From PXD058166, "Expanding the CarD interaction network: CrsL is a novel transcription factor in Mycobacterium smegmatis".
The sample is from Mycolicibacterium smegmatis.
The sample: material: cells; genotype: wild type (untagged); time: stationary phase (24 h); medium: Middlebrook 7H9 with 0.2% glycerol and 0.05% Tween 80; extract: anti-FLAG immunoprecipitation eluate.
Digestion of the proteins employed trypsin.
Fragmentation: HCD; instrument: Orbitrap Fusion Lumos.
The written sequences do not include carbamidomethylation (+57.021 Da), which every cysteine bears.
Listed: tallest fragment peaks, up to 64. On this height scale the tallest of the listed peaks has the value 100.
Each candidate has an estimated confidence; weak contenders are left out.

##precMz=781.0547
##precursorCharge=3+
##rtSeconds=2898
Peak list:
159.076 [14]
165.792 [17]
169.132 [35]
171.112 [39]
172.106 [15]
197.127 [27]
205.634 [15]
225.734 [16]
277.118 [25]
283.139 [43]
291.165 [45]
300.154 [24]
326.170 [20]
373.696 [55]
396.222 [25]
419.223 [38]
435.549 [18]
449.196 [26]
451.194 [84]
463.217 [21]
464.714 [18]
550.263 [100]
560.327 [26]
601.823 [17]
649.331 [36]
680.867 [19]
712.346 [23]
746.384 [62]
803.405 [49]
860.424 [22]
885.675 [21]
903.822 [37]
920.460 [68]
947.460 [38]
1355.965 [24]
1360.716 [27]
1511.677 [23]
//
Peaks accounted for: b2 171.112, b3 300.154, y4 560.327, y11 2+ 680.867, y16 2+ 920.460, y17-NH3 2+ 947.460, y11 1360.716
Candidate sequences: {"AVEMAGTTGYSEQTLLEKWAR": 0.90}
Matched intensity: 20%
Bond coverage: 5 of 20
Source protein: Acyl-CoA dehydrogenase (fadE23, I7G5N6)
Location: 354-374